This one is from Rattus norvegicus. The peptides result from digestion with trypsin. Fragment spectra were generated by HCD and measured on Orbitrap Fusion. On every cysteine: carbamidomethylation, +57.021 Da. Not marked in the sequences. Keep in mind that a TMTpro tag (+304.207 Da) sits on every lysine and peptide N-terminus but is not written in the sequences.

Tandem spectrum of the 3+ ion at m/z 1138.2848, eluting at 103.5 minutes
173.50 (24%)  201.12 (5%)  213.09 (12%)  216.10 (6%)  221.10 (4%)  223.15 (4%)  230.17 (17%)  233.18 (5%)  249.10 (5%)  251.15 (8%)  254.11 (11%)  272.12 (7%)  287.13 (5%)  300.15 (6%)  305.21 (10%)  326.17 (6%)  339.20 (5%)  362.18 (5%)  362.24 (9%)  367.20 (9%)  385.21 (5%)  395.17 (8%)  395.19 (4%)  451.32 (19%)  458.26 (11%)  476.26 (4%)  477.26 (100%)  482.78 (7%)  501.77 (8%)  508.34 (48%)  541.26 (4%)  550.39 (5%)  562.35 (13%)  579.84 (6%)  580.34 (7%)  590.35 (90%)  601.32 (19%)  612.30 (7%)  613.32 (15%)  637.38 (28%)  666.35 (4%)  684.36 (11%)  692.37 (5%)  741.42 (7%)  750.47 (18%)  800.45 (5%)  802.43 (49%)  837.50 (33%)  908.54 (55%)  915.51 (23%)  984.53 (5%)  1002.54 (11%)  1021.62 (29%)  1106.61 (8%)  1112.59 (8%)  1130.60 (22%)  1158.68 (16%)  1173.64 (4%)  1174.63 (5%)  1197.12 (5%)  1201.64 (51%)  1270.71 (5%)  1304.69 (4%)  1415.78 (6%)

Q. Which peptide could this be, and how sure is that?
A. GDIPDLSQAPSSLLDALEQHLASLEGK [99%]

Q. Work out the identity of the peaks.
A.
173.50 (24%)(unknown)  201.12 (5%)(internal-LS)  213.09 (12%)(internal-PD)  216.10 (6%)(internal-SQ)  221.10 (4%)(unknown)  223.15 (4%)(internal-HL-CO)  230.17 (17%)(unknown)  233.18 (5%)(unknown)  249.10 (5%)(unknown)  251.15 (8%)(internal-HL)  254.11 (11%)(internal-PSS-H2O)  272.12 (7%)(internal-PSS)  287.13 (5%)(internal-SQA)  300.15 (6%)(internal-LDA)  305.21 (10%)(whole tag)  326.17 (6%)(internal-DIP)  339.20 (5%)(unknown)  362.18 (5%)(unknown)  362.24 (9%)(b1)  367.20 (9%)(unknown)  385.21 (5%)(internal-PSSL)  395.17 (8%)(internal-EQH)  395.19 (4%)(unknown)  451.32 (19%)(y1)  458.26 (11%)(unknown)  476.26 (4%)(unknown)  477.26 (100%)(b2)  482.78 (7%)(unknown)  501.77 (8%)(unknown)  508.34 (48%)(y2)  541.26 (4%)(internal-PDLSQ)  550.39 (5%)(unknown)  562.35 (13%)(a3)  579.84 (6%)(y8 2+)  580.34 (7%)(y8 2+ 13C)  590.35 (90%)(b3)  601.32 (19%)(unknown)  612.30 (7%)(internal-PDLSQA)  613.32 (15%)(internal-PSSLLD)  637.38 (28%)(y3)  666.35 (4%)(unknown)  684.36 (11%)(unknown)  692.37 (5%)(unknown)  741.42 (7%)(unknown)  750.47 (18%)(y4)  800.45 (5%)(y12 2+)  802.43 (49%)(b5)  837.50 (33%)(y5)  908.54 (55%)(y6)  915.51 (23%)(b6)  984.53 (5%)(b7-H2O)  1002.54 (11%)(b7)  1021.62 (29%)(y7)  1106.61 (8%)(y18 2+)  1112.59 (8%)(b8-H2O)  1130.60 (22%)(b8)  1158.68 (16%)(y8)  1173.64 (4%)(a9)  1174.63 (5%)(unknown)  1197.12 (5%)(unknown)  1201.64 (51%)(b9)  1270.71 (5%)(unknown)  1304.69 (4%)(unknown)  1415.78 (6%)(y10)

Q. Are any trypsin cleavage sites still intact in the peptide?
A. None.

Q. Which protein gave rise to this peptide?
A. Phosphatidylinositol-binding clathrin assembly protein (Picalm, O55012), residues 262 to 288.

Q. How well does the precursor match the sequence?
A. Using the theoretical m/z of 1138.2867, one obtains an error of -1.7 ppm.